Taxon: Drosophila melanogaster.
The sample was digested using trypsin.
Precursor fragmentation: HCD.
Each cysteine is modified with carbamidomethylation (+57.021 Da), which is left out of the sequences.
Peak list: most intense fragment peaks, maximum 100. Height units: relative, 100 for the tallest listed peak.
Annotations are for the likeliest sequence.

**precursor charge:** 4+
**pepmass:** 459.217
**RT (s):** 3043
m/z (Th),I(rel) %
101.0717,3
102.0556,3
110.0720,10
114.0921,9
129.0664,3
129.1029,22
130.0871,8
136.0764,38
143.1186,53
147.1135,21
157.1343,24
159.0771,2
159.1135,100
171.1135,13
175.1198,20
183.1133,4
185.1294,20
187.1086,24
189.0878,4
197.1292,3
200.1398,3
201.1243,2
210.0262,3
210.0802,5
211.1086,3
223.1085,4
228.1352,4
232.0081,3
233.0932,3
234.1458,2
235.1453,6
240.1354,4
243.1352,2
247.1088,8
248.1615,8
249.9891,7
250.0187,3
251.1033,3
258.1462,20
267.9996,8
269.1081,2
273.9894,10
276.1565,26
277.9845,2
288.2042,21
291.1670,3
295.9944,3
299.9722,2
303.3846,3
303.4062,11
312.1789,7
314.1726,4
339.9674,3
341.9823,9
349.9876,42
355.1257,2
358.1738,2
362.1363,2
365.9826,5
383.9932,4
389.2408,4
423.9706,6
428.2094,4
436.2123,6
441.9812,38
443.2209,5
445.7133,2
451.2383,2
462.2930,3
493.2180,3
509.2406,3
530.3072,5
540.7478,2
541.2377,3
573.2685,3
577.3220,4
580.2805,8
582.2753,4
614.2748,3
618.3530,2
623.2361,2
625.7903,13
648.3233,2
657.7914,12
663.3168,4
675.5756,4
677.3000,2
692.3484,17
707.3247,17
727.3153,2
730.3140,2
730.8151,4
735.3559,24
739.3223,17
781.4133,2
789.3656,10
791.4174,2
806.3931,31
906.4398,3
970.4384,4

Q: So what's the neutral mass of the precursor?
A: It comes to 1832.839 Da, via (m/z − 1.00728) × 4.

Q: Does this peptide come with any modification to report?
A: Reportable modification: yes; oxidation on M11.

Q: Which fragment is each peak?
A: 175.1198 y1 | 312.1789 y2 | 443.2209 y3 | 580.2805 y4 | 727.3153 y5 | 428.2094 y6²⁺ | 970.4384 y7 | 614.2748 y9²⁺ | 657.7914 y10²⁺ | 739.3223 y11²⁺ | 493.2180 y11³⁺ | 187.1086 b2 | 258.1462 b3 | 663.3168 y5-CH4SO | 791.4174 y6-CH4SO | 906.4398 y7-CH4SO | 540.7478 y8-H2O²⁺ | 541.2377 y8-NH3²⁺ | 582.2753 y9-CH4SO²⁺ | 625.7903 y10-CH4SO²⁺ | 707.3247 y11-CH4SO²⁺ | 730.3140 y11-H2O²⁺ | 730.8151 y11-NH3²⁺ | 240.1354 b3-H2O | 159.1135 a2 | 101.0717 immonium Q | 102.0556 immonium E | 110.0720 immonium H | 136.0764 immonium Y

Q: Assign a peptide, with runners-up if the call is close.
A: SVAVYSEQDKM[+15.9949]HMHR
Probability: 99%

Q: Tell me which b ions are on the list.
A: b2 and b3.